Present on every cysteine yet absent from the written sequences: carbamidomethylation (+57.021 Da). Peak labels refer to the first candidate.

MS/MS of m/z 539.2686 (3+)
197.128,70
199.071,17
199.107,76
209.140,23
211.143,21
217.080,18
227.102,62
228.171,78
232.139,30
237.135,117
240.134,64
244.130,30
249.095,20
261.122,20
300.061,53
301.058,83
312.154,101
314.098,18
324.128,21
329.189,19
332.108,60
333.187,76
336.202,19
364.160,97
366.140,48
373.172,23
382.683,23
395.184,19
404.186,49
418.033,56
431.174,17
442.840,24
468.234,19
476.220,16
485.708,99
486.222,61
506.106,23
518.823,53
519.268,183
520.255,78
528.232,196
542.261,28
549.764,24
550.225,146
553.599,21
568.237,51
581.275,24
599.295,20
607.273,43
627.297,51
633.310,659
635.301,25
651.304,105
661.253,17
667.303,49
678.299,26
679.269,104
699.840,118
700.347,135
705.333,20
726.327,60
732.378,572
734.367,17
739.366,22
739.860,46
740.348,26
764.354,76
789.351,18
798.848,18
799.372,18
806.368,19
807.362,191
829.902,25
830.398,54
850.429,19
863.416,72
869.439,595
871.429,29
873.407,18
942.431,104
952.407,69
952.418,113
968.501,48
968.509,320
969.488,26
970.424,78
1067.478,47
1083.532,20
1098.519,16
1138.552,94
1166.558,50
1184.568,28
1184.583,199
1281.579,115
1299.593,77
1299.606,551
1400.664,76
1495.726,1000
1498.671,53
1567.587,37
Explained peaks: y_5 = 519.27, y_12 = 1400.66, b_6 = 764.35, b_6++ = 382.68, b_7 = 863.42, b_11 = 1299.59, y_2-H2O = 228.17, y_10-NH3 = 1138.55, y_11-NH3++ = 635.30, b_2-NH3 = 199.11, b_11-H2O = 1281.58
Best candidate: KSNMM[Oxidation]RVYADSAVK [60%] / KSNM[Oxidation]MRVYADSAVK [25%]
Precursor neutral mass: 1614.784 Da

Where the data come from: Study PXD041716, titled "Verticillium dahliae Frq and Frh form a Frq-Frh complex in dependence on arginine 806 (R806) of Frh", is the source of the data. The biological source of the sample is Verticillium dahliae JR2. Sample details: strain: JR2; material: mycelium; medium: simulated xylem medium; time: 2 days; extract: GFP pull-down eluate. The protease here was trypsin. Instrument of acquisition: Q Exactive HF. These are deconvoluted peaks, so an ion of higher charge, the precursor included, can appear at its 1+ m/z.